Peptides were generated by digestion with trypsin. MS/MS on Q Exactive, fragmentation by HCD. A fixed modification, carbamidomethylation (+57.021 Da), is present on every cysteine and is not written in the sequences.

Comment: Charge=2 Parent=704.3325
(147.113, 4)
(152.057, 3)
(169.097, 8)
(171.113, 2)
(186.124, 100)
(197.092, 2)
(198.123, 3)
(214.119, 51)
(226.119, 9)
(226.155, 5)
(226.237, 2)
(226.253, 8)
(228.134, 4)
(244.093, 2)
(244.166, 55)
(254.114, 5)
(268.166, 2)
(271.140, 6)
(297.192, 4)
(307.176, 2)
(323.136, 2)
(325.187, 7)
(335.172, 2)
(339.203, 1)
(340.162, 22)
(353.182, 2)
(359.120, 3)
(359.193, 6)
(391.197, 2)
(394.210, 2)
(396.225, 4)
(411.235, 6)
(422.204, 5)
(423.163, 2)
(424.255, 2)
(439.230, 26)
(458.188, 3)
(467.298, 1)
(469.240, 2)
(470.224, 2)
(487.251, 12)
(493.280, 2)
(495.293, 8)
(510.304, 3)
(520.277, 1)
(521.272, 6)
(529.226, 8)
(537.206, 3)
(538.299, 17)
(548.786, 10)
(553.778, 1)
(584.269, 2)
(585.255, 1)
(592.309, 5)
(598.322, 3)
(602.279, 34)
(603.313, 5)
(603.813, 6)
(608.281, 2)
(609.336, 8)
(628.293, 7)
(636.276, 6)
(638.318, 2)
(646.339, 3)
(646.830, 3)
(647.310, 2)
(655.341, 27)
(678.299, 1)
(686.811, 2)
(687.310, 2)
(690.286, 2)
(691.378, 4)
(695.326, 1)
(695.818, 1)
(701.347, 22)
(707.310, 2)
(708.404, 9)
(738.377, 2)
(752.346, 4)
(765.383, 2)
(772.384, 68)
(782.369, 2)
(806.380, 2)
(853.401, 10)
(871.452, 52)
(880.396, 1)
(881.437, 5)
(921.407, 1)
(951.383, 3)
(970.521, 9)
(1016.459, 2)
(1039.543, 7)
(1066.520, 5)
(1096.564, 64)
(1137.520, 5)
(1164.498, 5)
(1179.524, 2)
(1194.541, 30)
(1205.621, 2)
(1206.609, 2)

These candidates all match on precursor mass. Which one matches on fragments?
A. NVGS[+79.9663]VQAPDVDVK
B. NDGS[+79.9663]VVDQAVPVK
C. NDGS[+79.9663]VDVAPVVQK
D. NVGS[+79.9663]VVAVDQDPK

Answer: D

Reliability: 99%
Fragment matches:
* 147.113 = y1
* 171.113 = internal VA
* 186.124 = a2
* 197.092 = b2-NH3
* 214.119 = b2
* 226.155 = y2-H2O
* 244.093 = internal DQ
* 244.166 = y2
* 254.114 = b3-NH3
* 271.140 = b3
* 340.162 = b4-H3PO4
* 359.120 = internal DQD
* 359.193 = y3
* 423.163 = internal VGS[+79.9663]V
* 439.230 = b5-H3PO4
* 458.188 = internal VDQD
* 469.240 = y4-H2O
* 470.224 = y4-NH3
* 487.251 = y4
* 520.277 = y10-H3PO4++
* 537.206 = b5
* 538.299 = b6-H3PO4
* 548.786 = y11-H3PO4++
* 584.269 = y5-H2O
* 585.255 = y5-NH3
* 598.322 = y12-H3PO4++
* 602.279 = y5
* 608.281 = a6
* 609.336 = b7-H3PO4
* 636.276 = b6
* 647.310 = y12++
* 655.341 = precursor-H3PO4++
* 690.286 = b7-NH3
* 695.326 = precursor-H2O++
* 695.818 = precursor-NH3++
* 701.347 = y6
* 707.310 = b7
* 708.404 = b8-H3PO4
* 772.384 = y7
* 806.380 = b8
* 871.452 = y8
* 921.407 = b9
* 970.521 = y9
* 1039.543 = y10-H3PO4
* 1066.520 = b11-H3PO4
* 1096.564 = y11-H3PO4
* 1137.520 = y10
* 1164.498 = b11
* 1194.541 = y11